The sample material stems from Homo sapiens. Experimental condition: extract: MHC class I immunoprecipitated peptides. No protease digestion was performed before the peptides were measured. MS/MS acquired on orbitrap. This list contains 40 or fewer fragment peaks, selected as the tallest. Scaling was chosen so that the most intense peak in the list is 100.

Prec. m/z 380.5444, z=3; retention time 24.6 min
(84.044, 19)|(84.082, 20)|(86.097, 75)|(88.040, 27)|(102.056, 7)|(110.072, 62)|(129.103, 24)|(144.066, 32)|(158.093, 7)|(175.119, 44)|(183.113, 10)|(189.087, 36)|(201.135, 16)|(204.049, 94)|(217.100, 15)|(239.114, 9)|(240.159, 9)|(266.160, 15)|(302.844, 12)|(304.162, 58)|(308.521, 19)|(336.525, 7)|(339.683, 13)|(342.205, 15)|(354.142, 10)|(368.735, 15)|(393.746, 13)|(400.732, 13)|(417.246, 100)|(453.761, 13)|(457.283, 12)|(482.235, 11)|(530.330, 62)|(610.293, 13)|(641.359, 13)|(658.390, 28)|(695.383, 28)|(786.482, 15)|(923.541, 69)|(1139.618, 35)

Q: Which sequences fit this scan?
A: DTHKQLLER (high)

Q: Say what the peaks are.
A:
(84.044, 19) [imm(E-H2O)]|(84.082, 20) [imm(K-NH3)]|(86.097, 75) [imm(L/I)]|(88.040, 27) [a1]|(102.056, 7) [imm(E)]|(110.072, 62) [imm(H)]|(129.103, 24) [unknown]|(144.066, 32) [unknown]|(158.093, 7) [y1-NH3]|(175.119, 44) [y1]|(183.113, 10) [unknown]|(189.087, 36) [a2]|(201.135, 16) [unknown]|(204.049, 94) [unknown]|(217.100, 15) [unknown]|(239.114, 9) [internal TH]|(240.159, 9) [unknown]|(266.160, 15) [internal HK]|(302.844, 12) [unknown]|(304.162, 58) [y2]|(308.521, 19) [y7+++]|(336.525, 7) [unknown]|(339.683, 13) [unknown]|(342.205, 15) [unknown]|(354.142, 10) [b3]|(368.735, 15) [unknown]|(393.746, 13) [y6++]|(400.732, 13) [unknown]|(417.246, 100) [y3]|(453.761, 13) [y7-NH3++]|(457.283, 12) [unknown]|(482.235, 11) [b4]|(530.330, 62) [y4]|(610.293, 13) [b5]|(641.359, 13) [y5-NH3]|(658.390, 28) [y5]|(695.383, 28) [unknown]|(786.482, 15) [y6]|(923.541, 69) [y7]|(1139.618, 35) [parent]